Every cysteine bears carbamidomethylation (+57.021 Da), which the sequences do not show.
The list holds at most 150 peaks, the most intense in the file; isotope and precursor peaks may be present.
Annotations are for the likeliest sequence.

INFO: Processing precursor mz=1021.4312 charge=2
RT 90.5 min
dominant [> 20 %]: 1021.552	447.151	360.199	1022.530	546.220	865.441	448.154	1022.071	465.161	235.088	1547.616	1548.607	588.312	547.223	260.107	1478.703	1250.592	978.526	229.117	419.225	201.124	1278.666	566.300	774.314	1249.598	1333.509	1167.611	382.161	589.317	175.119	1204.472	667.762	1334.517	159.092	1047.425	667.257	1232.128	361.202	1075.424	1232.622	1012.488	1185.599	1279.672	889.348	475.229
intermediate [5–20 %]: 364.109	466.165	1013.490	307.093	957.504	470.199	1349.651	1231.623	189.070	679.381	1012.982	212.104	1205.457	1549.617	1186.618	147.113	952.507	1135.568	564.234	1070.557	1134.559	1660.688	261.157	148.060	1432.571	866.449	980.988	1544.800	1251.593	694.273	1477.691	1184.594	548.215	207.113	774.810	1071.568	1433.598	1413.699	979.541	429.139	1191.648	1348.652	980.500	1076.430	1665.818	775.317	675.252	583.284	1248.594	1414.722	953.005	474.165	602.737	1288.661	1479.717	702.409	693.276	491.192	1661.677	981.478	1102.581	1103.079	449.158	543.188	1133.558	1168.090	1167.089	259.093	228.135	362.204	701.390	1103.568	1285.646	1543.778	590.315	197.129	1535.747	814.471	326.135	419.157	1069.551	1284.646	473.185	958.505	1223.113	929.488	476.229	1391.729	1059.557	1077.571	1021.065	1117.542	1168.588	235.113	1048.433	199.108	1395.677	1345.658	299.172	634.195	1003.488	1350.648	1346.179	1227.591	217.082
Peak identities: 148.060: y1 | 235.088: y2 | 382.161: y3 | 774.314: b7 | 889.348: b8 | 1075.424: b9 | 1204.472: b10 | 602.737: b10^2+ | 1333.509: b11 | 667.257: b11^2+ | 1432.571: b12 | 1547.616: b13 | 1660.688: b14 | 217.082: y2-H2O | 1047.425: a9 | 159.092: W immonium | 667.762: b11^2+ isotope | 775.317: b7 isotope | 1048.433: a9 isotope | 1076.430: b9 isotope | 1334.517: b11 isotope | 1548.607: b13 isotope | 1549.617: b13 2nd isotope | 1661.677: b14 isotope
Peptide candidates:
* VFHSGMDDWEEVDIFSE - almost certain, 99%
Molecular formula: C91H124N20O32S; Precursor error: +3.3 ppm; Bond coverage: 10 of 16; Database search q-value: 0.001; From protein: Uncharacterized protein (Esi_0287_0031, D7FV45); Protein positions: 97-113; Taxon: Ectocarpus siliculosus; Measured neutral mass: 2040.848 Da

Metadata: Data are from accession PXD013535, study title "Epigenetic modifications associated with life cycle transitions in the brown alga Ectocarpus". The analysed material came from Ectocarpus siliculosus. The sample: strain: Ec32; material: histones from isolated nuclei; extract: acid-extracted histones, SDS-PAGE gel band, protease digest. Digestion enzyme: trypsin. The fragmentation method was HCD, and the measurements were made on Q Exactive HF-X.